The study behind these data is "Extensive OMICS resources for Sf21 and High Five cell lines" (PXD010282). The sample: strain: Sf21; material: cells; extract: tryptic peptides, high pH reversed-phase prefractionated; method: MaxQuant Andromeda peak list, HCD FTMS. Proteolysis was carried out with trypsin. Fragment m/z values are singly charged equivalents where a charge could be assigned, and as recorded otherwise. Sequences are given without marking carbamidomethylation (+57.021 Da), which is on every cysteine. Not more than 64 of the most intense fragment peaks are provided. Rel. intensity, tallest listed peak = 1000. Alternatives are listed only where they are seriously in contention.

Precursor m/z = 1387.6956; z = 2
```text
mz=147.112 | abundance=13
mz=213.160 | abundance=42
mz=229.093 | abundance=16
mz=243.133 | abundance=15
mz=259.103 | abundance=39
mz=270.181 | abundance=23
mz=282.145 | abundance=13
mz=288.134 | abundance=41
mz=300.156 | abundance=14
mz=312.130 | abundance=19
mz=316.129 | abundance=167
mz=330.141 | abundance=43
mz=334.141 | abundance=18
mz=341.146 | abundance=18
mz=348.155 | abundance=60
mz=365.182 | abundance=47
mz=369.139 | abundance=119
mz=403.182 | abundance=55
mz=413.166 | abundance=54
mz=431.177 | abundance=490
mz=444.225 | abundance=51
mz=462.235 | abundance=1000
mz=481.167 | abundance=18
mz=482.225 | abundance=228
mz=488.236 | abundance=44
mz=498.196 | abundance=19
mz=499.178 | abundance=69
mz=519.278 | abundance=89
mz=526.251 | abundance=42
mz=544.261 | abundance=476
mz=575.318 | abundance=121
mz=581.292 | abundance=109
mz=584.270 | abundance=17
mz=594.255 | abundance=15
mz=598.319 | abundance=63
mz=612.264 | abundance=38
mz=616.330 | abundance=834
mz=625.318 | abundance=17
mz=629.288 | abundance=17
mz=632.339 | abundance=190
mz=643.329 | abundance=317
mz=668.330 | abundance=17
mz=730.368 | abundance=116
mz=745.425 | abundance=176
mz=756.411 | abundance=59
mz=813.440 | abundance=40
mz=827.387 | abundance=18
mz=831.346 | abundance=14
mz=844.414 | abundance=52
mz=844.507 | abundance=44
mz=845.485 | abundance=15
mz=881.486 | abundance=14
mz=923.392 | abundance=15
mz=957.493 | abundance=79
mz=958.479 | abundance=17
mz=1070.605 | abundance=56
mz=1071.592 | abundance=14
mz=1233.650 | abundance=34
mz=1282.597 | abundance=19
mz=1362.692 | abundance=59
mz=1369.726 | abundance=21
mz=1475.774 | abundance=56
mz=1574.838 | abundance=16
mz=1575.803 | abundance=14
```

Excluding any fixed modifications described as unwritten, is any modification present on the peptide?
No, none.

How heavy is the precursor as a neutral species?
(m/z − 1.00728) × 2 = 2773.377 Da.

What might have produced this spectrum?
SGNAGELNNTLEVIEYILNNPPSSTK, 99%

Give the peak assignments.
147.11  y_1
519.28  y_5
616.33  y_6
730.37  y_7
844.41  y_8
957.49  y_9
1233.65  y_11
1362.69  y_12
1475.77  y_13
1574.84  y_14
259.10  b_3
330.14  b_4
629.29  b_7
598.32  y_6-H2O
827.39  y_8-NH3
312.13  b_4-H2O
498.20  b_6-H2O
499.18  b_6-NH3
612.26  b_7-NH3
1282.60  b_13-NH3
282.15  internal-PPS
300.16  internal-GEL

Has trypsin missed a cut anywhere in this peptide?
Missed sites: 0.

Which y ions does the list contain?
y1, y5, y6, y7, y8, y9, y11, y12, y13 and y14.